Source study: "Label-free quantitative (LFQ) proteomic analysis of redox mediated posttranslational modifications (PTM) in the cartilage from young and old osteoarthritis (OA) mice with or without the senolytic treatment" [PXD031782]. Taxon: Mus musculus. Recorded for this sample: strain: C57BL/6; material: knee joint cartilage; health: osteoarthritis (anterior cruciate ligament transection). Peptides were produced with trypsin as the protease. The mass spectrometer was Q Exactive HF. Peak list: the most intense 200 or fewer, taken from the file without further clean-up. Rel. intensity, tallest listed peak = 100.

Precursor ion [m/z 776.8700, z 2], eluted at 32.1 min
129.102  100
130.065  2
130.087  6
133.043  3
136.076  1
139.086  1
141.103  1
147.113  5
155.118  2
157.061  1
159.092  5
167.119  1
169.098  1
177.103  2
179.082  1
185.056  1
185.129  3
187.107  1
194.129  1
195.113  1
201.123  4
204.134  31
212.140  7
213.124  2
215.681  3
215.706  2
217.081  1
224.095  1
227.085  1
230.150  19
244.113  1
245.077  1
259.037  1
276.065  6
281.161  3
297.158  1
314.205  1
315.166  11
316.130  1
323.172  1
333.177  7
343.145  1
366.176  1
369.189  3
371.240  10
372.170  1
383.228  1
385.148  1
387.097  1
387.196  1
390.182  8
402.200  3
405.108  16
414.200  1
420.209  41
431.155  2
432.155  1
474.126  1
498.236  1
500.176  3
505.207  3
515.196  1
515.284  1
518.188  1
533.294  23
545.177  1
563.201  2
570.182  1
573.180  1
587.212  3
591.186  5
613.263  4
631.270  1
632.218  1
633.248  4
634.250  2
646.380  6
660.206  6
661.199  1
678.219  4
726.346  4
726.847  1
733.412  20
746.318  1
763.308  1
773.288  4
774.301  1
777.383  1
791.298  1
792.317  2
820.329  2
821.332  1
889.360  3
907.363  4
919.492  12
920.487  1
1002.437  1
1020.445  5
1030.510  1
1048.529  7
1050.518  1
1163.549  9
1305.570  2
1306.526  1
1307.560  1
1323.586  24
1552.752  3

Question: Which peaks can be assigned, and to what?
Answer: 129.102 -> y1-H2O | 420.209 -> y4 | 204.134 -> y2 | 1323.586 -> y11 | 533.294 -> y5 | 733.412 -> y7 | 230.150 -> b2 | 405.108 -> internal-C[+57.0215]DE | 919.492 -> y8 | 315.166 -> y3-H2O | 1163.549 -> y10 | 390.182 -> b3 | 333.177 -> y3 | 1048.529 -> y9 | 212.140 -> b2-H2O | 646.380 -> y6 | 276.065 -> internal-C[+57.0215]D | 130.087 -> y1-NH3 | 147.113 -> y1 | 159.092 -> imm. W | 591.186 -> internal-C[+57.0215]DEW | 1020.445 -> b8 | 201.123 -> internal-SI | 726.346 -> y12^2+ | 907.363 -> b7 | 505.207 -> b4 | 402.200 -> y4-H2O | 133.043 -> imm. C(cam) | 820.329 -> b6 | 213.124 -> b2-NH3 | 431.155 -> internal-DEW | 1305.570 -> y11-H2O | 518.188 -> internal-DEWS | 1002.437 -> b8-H2O | 217.081 -> internal-SE | 515.284 -> y5-H2O | 245.077 -> internal-DE | 187.107 -> y2-NH3 | 432.155 -> internal-DEW 13C | 726.847 -> y12^2+ 13C | 387.097 -> internal-C[+57.0215]DE-H2O | 316.130 -> internal-EW | 372.170 -> b3-H2O | 314.205 -> internal-SII | 821.332 -> b6 13C

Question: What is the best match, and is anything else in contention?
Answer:
1. TKC[+57.0215]DEWSIISEGK (almost certain, 99%)

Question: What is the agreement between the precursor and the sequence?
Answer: The theoretical m/z is 776.8692, which gives an error of +1.0 ppm.

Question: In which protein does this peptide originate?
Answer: Serotransferrin (Tf, Q921I1), residues 371 to 383; number of other genes with the same peptide: 1.

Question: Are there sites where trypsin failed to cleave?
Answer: 1 found, after K2.

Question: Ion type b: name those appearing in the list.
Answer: b2, b3, b4, b6, b7 and b8.